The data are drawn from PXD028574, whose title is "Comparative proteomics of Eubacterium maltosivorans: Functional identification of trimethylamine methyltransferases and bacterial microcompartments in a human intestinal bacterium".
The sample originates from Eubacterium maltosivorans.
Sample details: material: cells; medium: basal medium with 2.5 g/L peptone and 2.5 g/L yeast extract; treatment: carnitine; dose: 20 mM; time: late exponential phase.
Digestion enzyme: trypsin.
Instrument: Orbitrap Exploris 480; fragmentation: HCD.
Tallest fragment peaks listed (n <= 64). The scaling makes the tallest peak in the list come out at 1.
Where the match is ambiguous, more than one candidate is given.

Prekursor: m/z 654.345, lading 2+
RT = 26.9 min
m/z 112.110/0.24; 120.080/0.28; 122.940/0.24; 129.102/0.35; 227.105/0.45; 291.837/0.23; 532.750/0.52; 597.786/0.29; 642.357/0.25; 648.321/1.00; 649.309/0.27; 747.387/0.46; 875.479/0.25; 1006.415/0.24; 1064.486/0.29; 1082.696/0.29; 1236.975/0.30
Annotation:
y(6) 648.32
y(7) 747.39
y(8) 875.48
y(1)-H2O 129.10
b(6)-H2O 642.36
F immonium 120.08
Likeliest peptide: LGFDKVPVCMAK (90%)
Modifications: none; Calculated monoisotopic mass: 1306.6778 Da; Share of listed intensity explained: 43%; Protein match: Formate--tetrahydrofolate ligase (fhs, A0A4P9C900); Position in protein: 480-491; Taxon: Eubacterium maltosivorans; Neutral mass: 1306.675 Da; Order taken from the database: L1-D4, P7-K12